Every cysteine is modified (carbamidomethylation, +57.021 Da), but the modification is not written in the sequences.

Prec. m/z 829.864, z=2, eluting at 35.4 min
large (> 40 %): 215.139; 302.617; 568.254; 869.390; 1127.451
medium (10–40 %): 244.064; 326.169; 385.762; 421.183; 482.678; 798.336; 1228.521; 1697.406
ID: ELTSTEEATEFCNK
Confidence in the match: 90%
Lower-ranked matches: none
Modifications: only the fixed ones
Calculated mass: 1657.7141 Da
Bond coverage: 6 of 13
Organism: Aspergillus brasiliensis
Neutral mass: 1657.713 Da
Peak assignments:
* 421.183 = y(3)+ +CNK
* 568.254 = y(4)+ +F
* 798.336 = y(6)+ +TE
* 869.390 = y(7)+ +A
* 1127.451 = y(9)+ +EE
* 1228.521 = y(10)+ +T
* 326.169 = b(3)-H2O+
* 215.139 = a(2)+

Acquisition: The material is from Aspergillus brasiliensis CBS 101740. Conditions of this sample: strain: CBS 101740; material: conidia; treatment: untreated control; dose: 0 J/cm2. Enzyme: trypsin. The experiment used Q Exactive HF as its mass spectrometer.